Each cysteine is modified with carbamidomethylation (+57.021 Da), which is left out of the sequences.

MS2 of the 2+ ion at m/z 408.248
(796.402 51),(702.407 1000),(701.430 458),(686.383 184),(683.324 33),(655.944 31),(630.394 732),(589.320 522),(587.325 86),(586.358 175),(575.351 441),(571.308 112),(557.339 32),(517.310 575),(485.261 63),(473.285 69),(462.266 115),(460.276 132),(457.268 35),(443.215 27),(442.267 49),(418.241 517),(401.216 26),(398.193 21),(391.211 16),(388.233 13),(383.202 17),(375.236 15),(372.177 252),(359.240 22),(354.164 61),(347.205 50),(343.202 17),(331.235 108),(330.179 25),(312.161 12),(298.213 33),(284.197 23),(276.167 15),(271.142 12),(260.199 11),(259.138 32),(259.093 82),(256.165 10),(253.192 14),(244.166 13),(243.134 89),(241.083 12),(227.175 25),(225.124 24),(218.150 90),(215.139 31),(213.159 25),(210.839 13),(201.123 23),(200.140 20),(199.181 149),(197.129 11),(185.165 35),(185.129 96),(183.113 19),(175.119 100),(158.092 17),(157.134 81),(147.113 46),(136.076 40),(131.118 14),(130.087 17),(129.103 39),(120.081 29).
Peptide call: ILEELAK
How sure: 99%
Chemical formula: C37H66N8O12; Bonds covered: 6 of 6; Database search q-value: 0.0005; Source protein: Uncharacterized protein (PPAR00522_LOCUS3535, A0A7S0URC0); Observed mass: 814.481 Da
Assignments:
147.113	y1
218.150	y2
331.235	y3
460.276	y4
589.320	y5
702.407	y6
227.175	b2
485.261	b4
129.103	y1-18
130.087	y1-17
200.140	y2-18
201.123	y2-17
442.267	y4-18
571.308	y5-18
199.181	a2
457.268	a4
354.164	int LEE-18
372.177	int LEE
443.215	int EELA

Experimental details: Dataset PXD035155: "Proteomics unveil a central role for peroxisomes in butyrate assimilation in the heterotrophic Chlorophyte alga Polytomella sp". Organism of origin: Polytomella sp. SAG 198.80. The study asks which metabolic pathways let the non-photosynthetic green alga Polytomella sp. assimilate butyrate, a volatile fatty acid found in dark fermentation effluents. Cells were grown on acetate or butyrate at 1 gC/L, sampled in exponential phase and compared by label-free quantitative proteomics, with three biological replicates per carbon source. Conditions of this sample: strain: SAG 198.80; material: cells; medium: HAP medium with acetate (1 gC/L); time: exponential growth phase. Cleavage enzyme: trypsin. MS instrument: Q Exactive HF.